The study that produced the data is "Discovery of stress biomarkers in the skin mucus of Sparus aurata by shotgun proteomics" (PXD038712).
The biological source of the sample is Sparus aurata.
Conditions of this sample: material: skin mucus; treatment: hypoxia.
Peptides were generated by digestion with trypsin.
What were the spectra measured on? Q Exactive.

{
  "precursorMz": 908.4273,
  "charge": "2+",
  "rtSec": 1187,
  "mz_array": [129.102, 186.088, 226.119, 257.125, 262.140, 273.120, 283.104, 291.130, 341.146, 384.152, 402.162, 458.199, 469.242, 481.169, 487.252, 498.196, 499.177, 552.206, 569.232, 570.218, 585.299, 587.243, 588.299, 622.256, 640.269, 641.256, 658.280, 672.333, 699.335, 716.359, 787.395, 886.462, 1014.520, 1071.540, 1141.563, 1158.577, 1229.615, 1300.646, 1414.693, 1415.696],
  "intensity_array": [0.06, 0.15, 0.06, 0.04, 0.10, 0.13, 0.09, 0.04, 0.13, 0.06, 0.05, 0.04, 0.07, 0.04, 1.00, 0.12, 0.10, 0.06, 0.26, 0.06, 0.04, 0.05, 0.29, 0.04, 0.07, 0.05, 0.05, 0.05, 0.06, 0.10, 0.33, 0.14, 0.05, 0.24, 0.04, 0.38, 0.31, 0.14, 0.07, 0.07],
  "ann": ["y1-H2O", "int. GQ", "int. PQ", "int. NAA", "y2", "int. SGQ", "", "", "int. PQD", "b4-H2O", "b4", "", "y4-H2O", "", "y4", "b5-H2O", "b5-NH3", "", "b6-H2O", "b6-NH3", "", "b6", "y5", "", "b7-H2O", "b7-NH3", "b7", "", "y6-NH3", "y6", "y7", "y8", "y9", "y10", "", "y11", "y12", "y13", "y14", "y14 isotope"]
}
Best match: ESGQNAASGQVAQTPQDK
Estimated probability: 0.99
Calculated monoisotopic mass: 1814.8395 Da
Error: +0.3 ppm
Matched intensity: 92%
Bond coverage: 12 of 17
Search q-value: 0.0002
Organism: Sparus aurata
Order taken from the database: E1-Q4, P15-Q16, D17-K18